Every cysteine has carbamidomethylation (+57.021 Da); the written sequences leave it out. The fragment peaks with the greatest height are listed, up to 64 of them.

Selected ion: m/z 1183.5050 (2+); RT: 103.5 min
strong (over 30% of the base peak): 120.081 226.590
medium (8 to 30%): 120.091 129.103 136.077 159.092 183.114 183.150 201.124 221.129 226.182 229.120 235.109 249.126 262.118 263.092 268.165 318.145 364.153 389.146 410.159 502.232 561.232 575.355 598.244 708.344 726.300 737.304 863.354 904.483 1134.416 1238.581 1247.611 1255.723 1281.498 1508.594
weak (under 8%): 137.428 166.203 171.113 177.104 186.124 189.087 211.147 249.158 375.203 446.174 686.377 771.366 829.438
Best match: EVLCGDCN(deam)GAGFIGGFLSTFDE 80% or another sequence or form 20%
Neutral mass: 2364.995 Da
Annotation:
ion	m/z
imm F	120.081
a2	201.124
b2	229.120
int GGF	262.118
y2	263.092
int TFD	364.153
int GFIG	375.203
y3	410.159
int LCGD	446.174
b4	502.232
y5	598.244
b11	1134.416
b12	1281.498
b15	1508.594

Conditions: The sample was sourced from Arabidopsis thaliana. The digestion used trypsin. Recorded with HCD fragmentation (instrument: Orbitrap Exploris 240).